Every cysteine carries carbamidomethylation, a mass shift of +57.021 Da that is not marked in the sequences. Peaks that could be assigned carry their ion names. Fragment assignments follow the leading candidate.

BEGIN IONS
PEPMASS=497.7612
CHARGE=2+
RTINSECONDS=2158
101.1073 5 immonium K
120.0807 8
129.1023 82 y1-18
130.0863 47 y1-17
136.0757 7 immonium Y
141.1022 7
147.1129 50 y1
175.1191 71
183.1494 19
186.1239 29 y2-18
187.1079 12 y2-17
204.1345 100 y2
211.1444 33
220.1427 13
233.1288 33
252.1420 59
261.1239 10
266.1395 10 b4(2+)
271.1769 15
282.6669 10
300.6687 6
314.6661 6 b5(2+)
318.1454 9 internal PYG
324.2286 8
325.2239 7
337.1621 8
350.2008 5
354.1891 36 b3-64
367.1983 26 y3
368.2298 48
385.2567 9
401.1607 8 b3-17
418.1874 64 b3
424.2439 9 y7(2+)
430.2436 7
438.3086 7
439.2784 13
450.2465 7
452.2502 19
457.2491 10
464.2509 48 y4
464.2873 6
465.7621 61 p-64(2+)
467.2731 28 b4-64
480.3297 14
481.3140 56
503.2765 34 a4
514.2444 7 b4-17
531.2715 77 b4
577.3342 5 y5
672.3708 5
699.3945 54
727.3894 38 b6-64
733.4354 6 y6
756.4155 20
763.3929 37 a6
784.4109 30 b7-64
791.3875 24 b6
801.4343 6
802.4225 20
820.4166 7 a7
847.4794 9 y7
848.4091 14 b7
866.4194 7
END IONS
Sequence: M[+15.9949]NRIPYGK
Estimated confidence: near certain, 99%
Other candidates: nothing close
Mods: oxidation on M1; Calculated mass: 993.5066 Da; Explained intensity: 60%

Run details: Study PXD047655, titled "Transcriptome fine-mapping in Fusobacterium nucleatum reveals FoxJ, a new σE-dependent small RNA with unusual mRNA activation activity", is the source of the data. Sample organism: Fusobacterium nucleatum subsp. nucleatum ATCC 23726. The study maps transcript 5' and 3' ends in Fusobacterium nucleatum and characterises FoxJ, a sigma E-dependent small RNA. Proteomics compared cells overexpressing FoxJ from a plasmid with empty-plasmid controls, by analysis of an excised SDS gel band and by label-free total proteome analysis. The sample: strain: ATCC 23726; material: cells; genome: NZ_CP028109.1. Cleaved with trypsin. Spectra were recorded on Orbitrap Fusion using HCD fragmentation.